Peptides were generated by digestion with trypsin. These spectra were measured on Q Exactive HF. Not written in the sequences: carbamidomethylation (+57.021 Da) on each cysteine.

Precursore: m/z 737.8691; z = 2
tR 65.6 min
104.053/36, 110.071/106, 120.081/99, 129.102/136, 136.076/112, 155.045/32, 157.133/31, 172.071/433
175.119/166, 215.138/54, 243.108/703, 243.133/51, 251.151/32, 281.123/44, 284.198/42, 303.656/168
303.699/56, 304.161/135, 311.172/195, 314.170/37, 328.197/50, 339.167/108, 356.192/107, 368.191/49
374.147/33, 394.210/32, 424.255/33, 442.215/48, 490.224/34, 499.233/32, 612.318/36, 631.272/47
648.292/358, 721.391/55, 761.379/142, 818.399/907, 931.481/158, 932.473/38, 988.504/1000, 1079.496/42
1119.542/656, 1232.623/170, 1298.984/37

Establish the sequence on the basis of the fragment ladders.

Given a precursor m/z of 737.8691 and a charge of 2+, the neutral mass equals 1473.724 Da.

y ions, from the C-terminus, starting at water plus a proton (19.018):
y1 175.119: +156.101 = R
y2 304.161: +129.042 = E
y ion 490.224: +186.063 = perhaps W, or A + D, or E + G (order unknown)
y ion 648.292: +158.068 = perhaps A + S, or G + T (order unknown)
y ion 761.379: +113.087 = L/I
y ion 818.399: +57.020 = G
y ion 931.481: +113.082 = L/I
y ion 988.504: +57.023 = G
y ion 1119.542: +131.038 = M
y ion 1232.623: +113.081 = L/I
Step from the final y ion to the whole peptide (MH+): 242.11 = perhaps E + L/I, or N + Q (order unknown)

b series, reading in from the N-terminus, initial value a proton (1.007):
b2 172.071: +171.064 = perhaps G + N (order unknown)
b3 243.108: +71.037 = A
b4 356.192: +113.084 = L/I

Combined: <gap 171.064>ALMGLGL<gap 158.068><gap 186.063>ER. These steps give only the mass of each gap. Any L could be I.

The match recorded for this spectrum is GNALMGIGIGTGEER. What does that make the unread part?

Gap 171.064 -> GN (171.064)
Gap 158.068 -> GT (158.069)
Gap 186.063 -> GE (186.064)
Whole peptide: calculated 1473.725 Da, measured 1473.724.

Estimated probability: 0.99
Marked peaks: [(988.50, "y10"), (818.40, "y8"), (243.11, "b3"), (1119.54, "y11"), (172.07, "b2"), (648.29, "y6"), (1232.62, "y12"), (175.12, "y1"), (931.48, "y9"), (761.38, "y7"), (304.16, "y2"), (339.17, "b4-NH3"), (356.19, "b4"), (328.20, "a4"), (631.27, "y6-NH3"), (284.20, "internal-IGI"), (104.05, "imm(M)"), (490.22, "y4"), (155.05, "b2-NH3")]